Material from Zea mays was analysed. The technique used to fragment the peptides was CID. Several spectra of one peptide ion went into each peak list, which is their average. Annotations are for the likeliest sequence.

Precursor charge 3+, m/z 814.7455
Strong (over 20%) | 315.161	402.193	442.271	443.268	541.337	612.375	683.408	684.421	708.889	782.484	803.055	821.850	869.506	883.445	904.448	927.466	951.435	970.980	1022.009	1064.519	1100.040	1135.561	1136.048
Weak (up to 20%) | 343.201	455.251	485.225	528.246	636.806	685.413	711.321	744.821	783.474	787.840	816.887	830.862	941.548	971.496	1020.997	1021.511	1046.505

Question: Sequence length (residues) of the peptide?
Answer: Number of residues: 26.

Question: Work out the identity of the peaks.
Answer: 343.201 = y3, 442.271 = y4, 541.337 = y5, 612.375 = y6, 683.408 = y7, 782.484 = y8, 869.506 = y9, 883.445 = y18++, 1020.997 = y21++, 1064.519 = y22++, 1100.040 = y23++, 1135.561 = y24++, 315.161 = b4, 402.193 = b5, 904.448 = b10, 636.806 = b14++, 830.862 = b18++, 951.435 = b21++, 485.225 = b6-H2O, 821.850 = b18-H2O++, 443.268 = y4 13C, 684.421 = y7 13C, 685.413 = y7 13C2, 1021.511 = y21++ 13C, 1022.009 = y21++ 13C2, 1136.048 = y24++ 13C

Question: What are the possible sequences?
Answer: ATAASTSSARPEAADDASVAAVVAPR (confidence 99%)